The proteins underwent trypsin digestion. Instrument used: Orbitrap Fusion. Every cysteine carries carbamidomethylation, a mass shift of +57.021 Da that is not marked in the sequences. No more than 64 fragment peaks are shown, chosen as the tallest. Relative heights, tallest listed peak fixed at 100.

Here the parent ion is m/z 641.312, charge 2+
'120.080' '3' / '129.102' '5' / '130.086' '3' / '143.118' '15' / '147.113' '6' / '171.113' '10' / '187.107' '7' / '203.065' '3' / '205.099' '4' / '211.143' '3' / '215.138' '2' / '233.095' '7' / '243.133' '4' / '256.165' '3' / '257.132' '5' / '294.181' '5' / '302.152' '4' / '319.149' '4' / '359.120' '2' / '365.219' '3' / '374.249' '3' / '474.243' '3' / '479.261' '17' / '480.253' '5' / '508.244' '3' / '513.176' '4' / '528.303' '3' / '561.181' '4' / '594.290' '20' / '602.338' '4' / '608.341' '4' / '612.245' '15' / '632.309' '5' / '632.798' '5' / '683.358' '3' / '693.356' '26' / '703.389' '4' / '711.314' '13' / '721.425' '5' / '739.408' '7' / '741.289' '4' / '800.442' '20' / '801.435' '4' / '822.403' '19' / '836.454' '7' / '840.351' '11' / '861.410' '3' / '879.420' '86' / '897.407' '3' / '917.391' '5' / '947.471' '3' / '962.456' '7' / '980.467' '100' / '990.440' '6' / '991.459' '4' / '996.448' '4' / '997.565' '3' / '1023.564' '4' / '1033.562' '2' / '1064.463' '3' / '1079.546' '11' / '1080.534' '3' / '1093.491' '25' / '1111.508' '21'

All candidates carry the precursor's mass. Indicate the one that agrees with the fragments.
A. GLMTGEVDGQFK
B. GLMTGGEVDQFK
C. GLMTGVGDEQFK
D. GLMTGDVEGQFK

A; GLMTGEVDGQFK. The b and y ions that match come to 11 for A, 8 for B, 8 for C and 9 for D.

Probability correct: 99%
Fragment matches:
120.080  immonium F
129.102  y1-H2O
130.086  y1-NH3
143.118  a2
147.113  y1
171.113  b2
205.099  int(MT-CO)
233.095  int(MT)
294.181  y2
302.152  b3
479.261  y4
594.290  y5
632.309  prec-H2O^2
632.798  prec-NH3^2
693.356  y6
822.403  y7
861.410  y8-H2O
879.420  y8
962.456  y9-H2O
980.467  y9
1093.491  y10-H2O
1111.508  y10